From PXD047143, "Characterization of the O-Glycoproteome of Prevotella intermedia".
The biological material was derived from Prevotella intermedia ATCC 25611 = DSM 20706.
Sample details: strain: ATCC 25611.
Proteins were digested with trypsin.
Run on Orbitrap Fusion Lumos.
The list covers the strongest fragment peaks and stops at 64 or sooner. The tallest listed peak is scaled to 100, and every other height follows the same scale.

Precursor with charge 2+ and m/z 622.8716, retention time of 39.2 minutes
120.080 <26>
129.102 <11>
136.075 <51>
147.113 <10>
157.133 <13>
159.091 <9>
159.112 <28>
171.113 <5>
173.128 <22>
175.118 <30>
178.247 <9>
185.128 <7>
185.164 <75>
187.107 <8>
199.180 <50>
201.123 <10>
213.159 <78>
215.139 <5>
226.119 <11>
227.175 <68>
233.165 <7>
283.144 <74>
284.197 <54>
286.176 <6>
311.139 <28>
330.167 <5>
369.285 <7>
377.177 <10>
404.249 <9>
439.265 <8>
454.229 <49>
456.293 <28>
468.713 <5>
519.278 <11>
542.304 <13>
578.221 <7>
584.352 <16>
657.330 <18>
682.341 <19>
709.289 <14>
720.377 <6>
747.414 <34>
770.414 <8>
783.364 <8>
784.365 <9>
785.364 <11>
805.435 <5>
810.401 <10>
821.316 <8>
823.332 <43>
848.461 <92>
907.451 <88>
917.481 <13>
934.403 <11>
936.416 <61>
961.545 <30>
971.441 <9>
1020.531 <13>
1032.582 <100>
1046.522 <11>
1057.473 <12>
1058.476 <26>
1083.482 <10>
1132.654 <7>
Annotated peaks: 136.075: imm. Y; 175.118: y1; 185.164: a2; 213.159: b2; 284.197: b3; 286.176: int. AIT; 439.265: y4-NH3; 456.293: y4; 584.352: y5; 747.414: y6; 848.461: y7; 961.545: y8; 1032.582: y9
Hits:
- IVAITYQPALR [0.99]
Modifications: none; Formula: C58H97N15O15; Calculated monoisotopic mass: 1243.7289 Da; Precursor mass error: -0.2 ppm; Matched intensity: 39%; Observed mass: 1243.729 Da
Another precursor seems to contribute: SIEFIDNPGVR (2+), giving 201.123: b2; 330.167: b3; 542.304: y5; 657.330: y6; 770.414: y7; 917.481: y8; 1046.522: y9